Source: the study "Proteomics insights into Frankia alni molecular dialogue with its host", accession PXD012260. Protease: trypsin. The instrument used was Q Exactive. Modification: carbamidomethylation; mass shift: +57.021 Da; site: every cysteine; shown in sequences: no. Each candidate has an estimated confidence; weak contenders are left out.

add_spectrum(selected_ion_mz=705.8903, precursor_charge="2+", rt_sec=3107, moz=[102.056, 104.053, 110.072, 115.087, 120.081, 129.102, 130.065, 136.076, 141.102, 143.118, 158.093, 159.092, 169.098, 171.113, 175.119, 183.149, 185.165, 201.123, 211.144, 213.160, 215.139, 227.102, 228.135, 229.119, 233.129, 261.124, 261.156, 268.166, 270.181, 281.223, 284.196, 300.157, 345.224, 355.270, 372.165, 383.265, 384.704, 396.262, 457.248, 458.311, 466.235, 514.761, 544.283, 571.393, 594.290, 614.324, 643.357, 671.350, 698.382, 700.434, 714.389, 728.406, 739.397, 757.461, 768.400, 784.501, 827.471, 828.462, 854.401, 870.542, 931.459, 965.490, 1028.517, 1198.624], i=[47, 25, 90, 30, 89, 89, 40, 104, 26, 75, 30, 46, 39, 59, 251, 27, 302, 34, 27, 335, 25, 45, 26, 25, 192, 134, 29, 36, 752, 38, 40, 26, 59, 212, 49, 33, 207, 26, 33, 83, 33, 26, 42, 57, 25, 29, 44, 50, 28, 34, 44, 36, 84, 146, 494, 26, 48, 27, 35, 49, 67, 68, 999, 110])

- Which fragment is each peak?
  y1	175.119
y6	614.324
y7	671.350
y8	768.400
y8(2+)	384.704
y9	931.459
y9(2+)	466.235
y10	1028.517
y10(2+)	514.761
y12	1198.624
b2	213.160
b3	270.181
b4	383.265
y1-NH3	158.093
a2	185.165
a4	355.270
int(PA-CO)	141.102
int(LG-CO)	143.118
int(PA)	169.098
int(LG)	171.113
int(LP-CO)	183.149
int(LP)	211.144
int(PY-CO)	233.129
int(PY)	261.124
int(GLP)	268.166
int(LGL)	284.196
Imm-Y	136.076

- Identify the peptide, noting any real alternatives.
  1) VLGLPYPGGPAVDR [99%]

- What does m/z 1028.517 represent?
  The ion y10 accounts for m/z 1028.517: the last 10 residues (PYPGGPAVDR), charge 1+.

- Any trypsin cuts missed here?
  No.

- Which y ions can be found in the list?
  y1, y6, y7, y8, y9, y10 and y12.